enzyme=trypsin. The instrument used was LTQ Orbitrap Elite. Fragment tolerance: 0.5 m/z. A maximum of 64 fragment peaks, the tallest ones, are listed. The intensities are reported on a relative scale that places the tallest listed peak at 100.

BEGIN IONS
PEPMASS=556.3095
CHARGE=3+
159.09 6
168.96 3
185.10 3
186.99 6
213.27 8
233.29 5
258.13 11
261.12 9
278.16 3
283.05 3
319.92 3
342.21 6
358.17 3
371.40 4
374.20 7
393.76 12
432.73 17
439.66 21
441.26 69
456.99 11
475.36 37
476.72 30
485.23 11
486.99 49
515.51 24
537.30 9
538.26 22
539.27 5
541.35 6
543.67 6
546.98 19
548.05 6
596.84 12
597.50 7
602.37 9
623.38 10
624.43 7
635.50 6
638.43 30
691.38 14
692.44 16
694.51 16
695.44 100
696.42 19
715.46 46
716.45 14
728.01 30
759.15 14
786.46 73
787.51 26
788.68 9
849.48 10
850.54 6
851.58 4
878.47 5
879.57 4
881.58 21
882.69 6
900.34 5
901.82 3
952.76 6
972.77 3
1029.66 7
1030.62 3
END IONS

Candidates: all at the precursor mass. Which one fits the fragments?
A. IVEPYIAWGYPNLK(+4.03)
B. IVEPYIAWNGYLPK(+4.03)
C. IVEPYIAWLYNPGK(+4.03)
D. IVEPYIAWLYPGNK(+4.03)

(A)

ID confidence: 99%
Annotated peaks: 159.09 (immonium W) | 213.27 (b2) | 319.92 (y5++) | 342.21 (b3) | 393.76 (b7++) | 441.26 (y7++) | 475.36 (y4) | 476.72 (y8++) | 486.99 (b8++) | 515.51 (b9++) | 596.84 (b10++) | 602.37 (b5) | 638.43 (y5) | 695.44 (y6) | 696.42 (y6 13C) | 715.46 (b6) | 716.45 (b6 13C) | 728.01 (y12++) | 759.15 (b13++) | 786.46 (b7) | 787.51 (b7 13C) | 881.58 (y7) | 882.69 (y7 13C) | 1029.66 (b9) | 1030.62 (b9 13C)